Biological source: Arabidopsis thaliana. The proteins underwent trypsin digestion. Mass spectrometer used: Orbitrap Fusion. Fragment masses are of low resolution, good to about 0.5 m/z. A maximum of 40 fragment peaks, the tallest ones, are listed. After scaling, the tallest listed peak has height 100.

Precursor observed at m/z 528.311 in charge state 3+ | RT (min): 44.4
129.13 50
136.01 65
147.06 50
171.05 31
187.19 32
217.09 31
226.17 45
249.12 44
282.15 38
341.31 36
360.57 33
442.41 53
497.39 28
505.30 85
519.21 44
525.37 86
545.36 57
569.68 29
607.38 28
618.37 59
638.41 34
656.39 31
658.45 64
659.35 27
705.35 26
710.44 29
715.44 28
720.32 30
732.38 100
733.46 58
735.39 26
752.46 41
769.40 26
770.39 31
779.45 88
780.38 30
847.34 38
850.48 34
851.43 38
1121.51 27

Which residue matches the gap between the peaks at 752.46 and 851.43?
Subtraction gives 98.97, which matches the residue mass of valine (V) (99.07).

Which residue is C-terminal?
K (lysine).

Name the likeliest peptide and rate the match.
DKPAILNVNIGTTVK (99%)

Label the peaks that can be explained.
147.06 y1 +K
505.30 y5
618.37 y6 +I
732.38 y7 +N
341.31 b3 +DKP
171.05 b3++
525.37 b5 +AI
638.41 b6 +L
752.46 b7 +N
851.43 b8 +V
129.13 y1-H2O
715.44 y7-NH3
226.17 b2-H2O
735.39 b7-NH3
497.39 a5
733.46 y7 13C

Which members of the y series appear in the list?
y1, y5, y6 and y7.

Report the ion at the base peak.
Peak m/z 732.38 -> y7: the last 7 residues (NIGTTVK), charge 1+.

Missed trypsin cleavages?
Count: 0.

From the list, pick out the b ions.
b3, b5, b6, b7 and b8.